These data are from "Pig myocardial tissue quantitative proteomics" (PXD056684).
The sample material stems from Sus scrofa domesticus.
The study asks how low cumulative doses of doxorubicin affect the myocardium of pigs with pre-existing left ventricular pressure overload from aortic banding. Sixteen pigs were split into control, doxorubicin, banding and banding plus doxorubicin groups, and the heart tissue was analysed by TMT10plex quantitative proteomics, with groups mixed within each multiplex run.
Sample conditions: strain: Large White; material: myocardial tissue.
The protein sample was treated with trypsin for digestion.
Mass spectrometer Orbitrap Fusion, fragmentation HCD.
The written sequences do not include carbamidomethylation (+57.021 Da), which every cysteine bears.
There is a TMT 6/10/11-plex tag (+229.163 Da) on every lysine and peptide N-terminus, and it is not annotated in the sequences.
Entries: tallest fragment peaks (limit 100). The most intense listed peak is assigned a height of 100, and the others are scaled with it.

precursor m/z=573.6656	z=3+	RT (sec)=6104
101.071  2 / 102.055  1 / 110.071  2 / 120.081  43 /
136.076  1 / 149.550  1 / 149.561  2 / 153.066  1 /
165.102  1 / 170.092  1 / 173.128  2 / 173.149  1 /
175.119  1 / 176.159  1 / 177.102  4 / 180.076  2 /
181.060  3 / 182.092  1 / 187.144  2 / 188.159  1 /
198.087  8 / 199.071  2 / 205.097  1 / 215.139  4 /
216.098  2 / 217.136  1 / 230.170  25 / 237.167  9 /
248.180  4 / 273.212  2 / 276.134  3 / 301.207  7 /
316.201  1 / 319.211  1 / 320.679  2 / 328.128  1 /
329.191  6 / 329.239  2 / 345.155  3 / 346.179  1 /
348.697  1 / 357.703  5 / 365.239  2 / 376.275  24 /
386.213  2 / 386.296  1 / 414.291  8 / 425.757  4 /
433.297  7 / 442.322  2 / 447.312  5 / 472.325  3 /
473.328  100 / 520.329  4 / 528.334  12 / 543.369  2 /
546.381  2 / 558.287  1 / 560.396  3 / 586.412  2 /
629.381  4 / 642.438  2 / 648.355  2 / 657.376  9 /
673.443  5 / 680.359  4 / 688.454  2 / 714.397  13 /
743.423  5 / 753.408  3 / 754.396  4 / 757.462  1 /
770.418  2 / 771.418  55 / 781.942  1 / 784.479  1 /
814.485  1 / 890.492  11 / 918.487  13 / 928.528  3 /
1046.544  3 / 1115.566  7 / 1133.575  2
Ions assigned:
* 376.275 = y1
* 473.328 = y2
* 237.167 = y2^2+
* 586.412 = y3
* 673.443 = y4
* 301.207 = b1
* 414.291 = b2
* 528.334 = b3
* 657.376 = b4
* 714.397 = b5
* 771.418 = b6
* 918.487 = b7
* 1046.544 = b8
* 1133.575 = b9
* 784.479 = y5-NH3
* 753.408 = b6-H2O
* 754.396 = b6-NH3
* 1115.566 = b9-H2O
* 273.212 = a1
* 386.296 = a2
* 629.381 = a4
* 743.423 = a6
* 890.492 = a7
* 177.102 = internal GF-CO
* 198.087 = internal QS-H2O
* 205.097 = internal GF
* 216.098 = internal QS
* 276.134 = internal FQ
* 101.071 = imm. Q
* 102.055 = imm. E
* 120.081 = imm. F
* 230.170 = whole tag
Leading candidate: ALNEGGFQSIPK (confidence 99%)
Calculated mass: 1717.9769 Da
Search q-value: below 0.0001
Measured neutral mass: 1717.975 Da
Order not shown by the fragments: none